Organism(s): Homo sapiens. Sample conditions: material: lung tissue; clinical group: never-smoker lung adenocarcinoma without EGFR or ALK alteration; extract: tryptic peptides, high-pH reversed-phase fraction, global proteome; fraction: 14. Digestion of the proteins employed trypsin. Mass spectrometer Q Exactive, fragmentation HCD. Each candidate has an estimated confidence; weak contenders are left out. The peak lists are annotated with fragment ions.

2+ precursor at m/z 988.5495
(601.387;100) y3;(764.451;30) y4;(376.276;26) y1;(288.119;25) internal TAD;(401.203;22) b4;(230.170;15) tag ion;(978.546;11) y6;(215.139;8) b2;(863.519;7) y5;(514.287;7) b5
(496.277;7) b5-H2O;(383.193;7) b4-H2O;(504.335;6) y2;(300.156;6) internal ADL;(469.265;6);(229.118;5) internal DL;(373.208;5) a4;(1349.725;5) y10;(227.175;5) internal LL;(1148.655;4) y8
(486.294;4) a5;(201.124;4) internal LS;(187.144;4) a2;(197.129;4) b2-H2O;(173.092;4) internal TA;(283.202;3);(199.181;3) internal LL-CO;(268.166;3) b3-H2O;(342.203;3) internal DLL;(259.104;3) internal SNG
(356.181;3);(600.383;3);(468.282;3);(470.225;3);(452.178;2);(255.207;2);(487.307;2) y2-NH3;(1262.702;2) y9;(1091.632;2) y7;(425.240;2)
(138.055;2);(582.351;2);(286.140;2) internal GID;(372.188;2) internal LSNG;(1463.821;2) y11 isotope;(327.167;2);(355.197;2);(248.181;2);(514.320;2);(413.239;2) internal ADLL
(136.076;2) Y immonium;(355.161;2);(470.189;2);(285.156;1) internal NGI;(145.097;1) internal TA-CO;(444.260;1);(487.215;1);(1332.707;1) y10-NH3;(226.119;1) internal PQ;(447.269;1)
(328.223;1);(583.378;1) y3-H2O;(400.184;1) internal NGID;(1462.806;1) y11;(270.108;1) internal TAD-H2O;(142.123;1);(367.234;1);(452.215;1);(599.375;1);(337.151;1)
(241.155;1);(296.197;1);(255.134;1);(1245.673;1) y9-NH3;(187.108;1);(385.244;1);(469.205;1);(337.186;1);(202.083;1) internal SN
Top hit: ITADLLSNGIDVYPQK[TMT6plex]
ID confidence: confident, 99%
Other contenders: n/a
Calculated mass: 1975.0829 Da; Precursor error: +0.8 ppm; Bonds covered: 13 of 15; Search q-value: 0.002; From protein: Septin-9 (SEPTIN9, Q9UHD8); Precursor neutral mass: 1975.084 Da